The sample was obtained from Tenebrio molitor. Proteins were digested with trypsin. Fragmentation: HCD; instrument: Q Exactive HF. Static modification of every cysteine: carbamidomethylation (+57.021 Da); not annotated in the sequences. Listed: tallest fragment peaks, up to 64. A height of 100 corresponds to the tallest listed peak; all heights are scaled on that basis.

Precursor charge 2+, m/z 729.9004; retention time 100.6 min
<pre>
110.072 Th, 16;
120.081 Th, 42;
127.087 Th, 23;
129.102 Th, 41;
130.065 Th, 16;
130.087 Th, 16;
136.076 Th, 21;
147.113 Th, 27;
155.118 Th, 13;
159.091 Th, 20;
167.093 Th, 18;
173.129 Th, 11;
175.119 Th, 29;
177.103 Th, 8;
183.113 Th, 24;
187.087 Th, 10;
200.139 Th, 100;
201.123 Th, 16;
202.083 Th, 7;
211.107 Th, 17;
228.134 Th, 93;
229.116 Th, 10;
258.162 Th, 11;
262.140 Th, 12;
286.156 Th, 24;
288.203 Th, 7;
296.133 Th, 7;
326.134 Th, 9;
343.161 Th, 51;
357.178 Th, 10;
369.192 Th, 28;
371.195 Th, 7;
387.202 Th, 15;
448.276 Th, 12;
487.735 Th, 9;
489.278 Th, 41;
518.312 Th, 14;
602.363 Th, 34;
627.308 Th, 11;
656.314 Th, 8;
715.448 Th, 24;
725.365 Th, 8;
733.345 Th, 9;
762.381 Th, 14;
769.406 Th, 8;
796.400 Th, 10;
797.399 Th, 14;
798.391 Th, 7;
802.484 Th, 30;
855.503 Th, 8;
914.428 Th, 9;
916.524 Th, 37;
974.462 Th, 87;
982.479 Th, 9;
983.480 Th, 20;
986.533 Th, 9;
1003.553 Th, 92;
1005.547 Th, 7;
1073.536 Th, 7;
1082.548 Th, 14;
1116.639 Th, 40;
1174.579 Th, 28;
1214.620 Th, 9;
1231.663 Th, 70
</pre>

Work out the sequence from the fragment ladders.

In neutral form, the 2+ precursor at m/z 729.9004 has a mass of 1457.786 Da.

Series: y; read from: C-terminus; start: water plus a proton (19.018):
y1 175.119: +156.101 = R
y2 288.203: +113.084 = L/I
y4 489.278: +201.075 = perhaps N + S (order unknown)
y5 602.363: +113.085 = L/I
y6 715.448: +113.085 = L/I
y7 802.484: +87.036 = S
y8 916.524: +114.040 = N
y9 1003.553: +87.029 = S
y10 1116.639: +113.086 = L/I
y11 1231.663: +115.024 = D
The gap from the last y ion to the whole peptide (MH+) is 227.13, which corresponds to perhaps A + R, or L/I + N, or Q + V (order unknown)

b series (read from the N-terminus; start 1.007, a proton):
b2 228.134: +227.127 = perhaps A + R, or L/I + N, or Q + V (order unknown)
b3 343.161: +115.027 = D

These steps get as far as [gap 227.127]DLSNSLL[gap 201.075]LR, leaving the gaps open. Leu and Ile weigh the same, so both are written L.

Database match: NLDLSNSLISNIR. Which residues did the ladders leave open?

227.127 Da is NL, whose residues add up to 227.127.
201.075 Da is SN, whose residues add up to 201.075.
Its calculated mass is 1457.784 Da, and the precursor gives 1457.786.

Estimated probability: 99%
Fragment annotation: LS-CO internal = 173.129; y1 = 175.119; LS-H2O internal = 183.113; a2 = 200.139; LS internal = 201.123; SN internal = 202.083; b2-NH3 = 211.107; b2 = 228.134; LD internal = 229.116; y2 = 288.203; b3-NH3 = 326.134; b3 = 343.161; y4 = 489.278; y5 = 602.363; y6 = 715.448; y7 = 802.484; y8 = 916.524; y9-NH3 = 986.533; y9 = 1003.553; y10 = 1116.639; y11 = 1231.663